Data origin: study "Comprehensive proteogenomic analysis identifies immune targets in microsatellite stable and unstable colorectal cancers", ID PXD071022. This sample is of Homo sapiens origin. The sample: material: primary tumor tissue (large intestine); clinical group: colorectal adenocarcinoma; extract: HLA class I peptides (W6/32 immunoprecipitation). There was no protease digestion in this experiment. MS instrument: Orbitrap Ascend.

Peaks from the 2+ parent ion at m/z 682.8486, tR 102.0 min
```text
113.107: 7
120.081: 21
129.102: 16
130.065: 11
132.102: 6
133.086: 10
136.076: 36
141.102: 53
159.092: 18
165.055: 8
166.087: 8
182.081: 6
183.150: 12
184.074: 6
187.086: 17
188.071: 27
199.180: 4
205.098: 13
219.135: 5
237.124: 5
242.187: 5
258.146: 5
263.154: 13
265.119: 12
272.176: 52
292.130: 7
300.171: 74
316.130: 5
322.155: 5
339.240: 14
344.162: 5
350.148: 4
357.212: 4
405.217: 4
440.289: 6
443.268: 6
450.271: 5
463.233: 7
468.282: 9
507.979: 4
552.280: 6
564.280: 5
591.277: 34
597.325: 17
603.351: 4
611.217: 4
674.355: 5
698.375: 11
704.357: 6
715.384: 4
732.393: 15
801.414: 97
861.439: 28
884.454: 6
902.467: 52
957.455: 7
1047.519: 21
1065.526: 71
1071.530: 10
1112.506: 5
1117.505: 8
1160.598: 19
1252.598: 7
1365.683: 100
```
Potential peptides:
1. IWYTPIKEEW	99%
Backbone bonds with an ion: 6 of 9; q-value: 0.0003; Organism: Homo sapiens; Measured neutral mass: 1363.683 Da
Labelled peaks: 801.414 y6 | 300.171 b2 | 1065.526 y8 | 272.176 a2 | 902.467 y7 | 136.076 imm Y | 591.277 y4 | 1047.519 y8-H2O | 1160.598 b9 | 159.092 imm W | 597.325 internal PIKEE | 187.086 y1-H2O | 339.240 internal PIK | 205.098 y1 | 265.119 internal YT | 468.282 internal PIKE | 463.233 b3 | 704.357 y5 | 440.289 internal TPIK | 884.454 y7-H2O | 322.155 internal WY-CO | 564.280 b4 | 242.187 internal IK | 237.124 internal YT-CO | 316.130 y2-H2O | 258.146 internal KE | 350.148 internal WY